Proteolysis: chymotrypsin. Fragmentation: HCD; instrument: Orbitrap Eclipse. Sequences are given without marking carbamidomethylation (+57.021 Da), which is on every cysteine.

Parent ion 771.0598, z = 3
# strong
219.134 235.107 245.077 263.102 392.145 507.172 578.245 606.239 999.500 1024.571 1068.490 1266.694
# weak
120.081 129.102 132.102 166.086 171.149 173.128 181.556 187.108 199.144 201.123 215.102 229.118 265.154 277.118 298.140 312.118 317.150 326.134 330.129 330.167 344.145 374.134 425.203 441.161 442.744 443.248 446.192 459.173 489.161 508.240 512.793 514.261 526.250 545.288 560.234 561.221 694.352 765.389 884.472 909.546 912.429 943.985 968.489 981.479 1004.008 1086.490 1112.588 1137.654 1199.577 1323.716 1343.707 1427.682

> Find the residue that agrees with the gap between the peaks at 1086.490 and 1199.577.
The peaks are 113.087 apart, matching leucine or isoleucine (L/I) with residue mass 113.084.

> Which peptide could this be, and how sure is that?
(pyro)-QAELTEKESSLIDLKEHASSL
Posterior probability: 0.99
Runners-up: nothing close

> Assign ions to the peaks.
y(9) = 999.500 | y(2) = 219.134 | b(10)-H2O = 1068.490 | y(10) = 1112.588 | b(5)-H2O = 508.240 | y(2)-H2O = 201.123 | b(10) = 1086.490 | y(5) = 514.261 | b(13) = 1427.682 | y(1) = 132.102 | y(8)(2+) = 442.744 | y(17)(2+) = 943.985 | b(5) = 526.250 | b(8) = 912.429 | b(3) = 312.118 | precursor-NH3(3+) = 765.389 | b(4) = 425.203 | b(11) = 1199.577

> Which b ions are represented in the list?
b3, b4, b5, b8, b10, b11 and b13.

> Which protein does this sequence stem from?
ERC protein 2 (ERC2, O15083), residues 633 to 653.